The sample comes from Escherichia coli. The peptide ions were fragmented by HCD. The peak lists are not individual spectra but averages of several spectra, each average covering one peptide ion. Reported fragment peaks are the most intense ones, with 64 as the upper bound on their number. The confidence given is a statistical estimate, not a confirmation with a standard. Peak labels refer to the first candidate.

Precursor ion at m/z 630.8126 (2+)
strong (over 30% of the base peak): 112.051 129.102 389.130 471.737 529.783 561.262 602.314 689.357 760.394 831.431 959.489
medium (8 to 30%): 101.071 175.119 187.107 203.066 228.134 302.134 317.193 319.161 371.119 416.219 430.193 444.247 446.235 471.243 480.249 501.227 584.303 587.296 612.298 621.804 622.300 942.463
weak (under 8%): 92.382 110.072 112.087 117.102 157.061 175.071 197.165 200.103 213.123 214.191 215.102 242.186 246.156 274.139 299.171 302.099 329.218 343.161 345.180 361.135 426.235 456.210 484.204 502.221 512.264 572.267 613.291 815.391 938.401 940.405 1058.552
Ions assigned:
101.071 → imm(Q)
112.087 → imm(R-NH3)
175.071 → a2+
175.119 → y1+
187.107 → int. DV-CO
200.103 → int. QA
203.066 → b2+
215.102 → int. DV
228.134 → int. VQ
246.156 → y2+
274.139 → a3+
299.171 → int. VQA
302.134 → b3+
317.193 → y3+
343.161 → int. DVQ
345.180 → y6++
416.219 → y8++
430.193 → b4+
446.235 → y4+
471.243 → y9-H2O++
471.737 → y9-NH3++
480.249 → y9++
484.204 → b5-NH3+
501.227 → b5+
529.783 → y10++
561.262 → y5+
572.267 → b6+
587.296 → y11++
621.804 → prec-H2O++
622.300 → prec-NH3++
689.357 → y6+
760.394 → y7+
815.391 → b8+
831.431 → y8+
942.463 → y9-NH3+
959.489 → y9+
1058.552 → y10+
Sequences that fit:
1. SDVQAAKDD[Methyl]AAR [high]
PTMs: methylation on D9 | Elemental formula: C50H85N17O21 | Monoisotopic mass: 1259.6106 Da | Organism: Escherichia coli | Order not fixed by the main ion series: none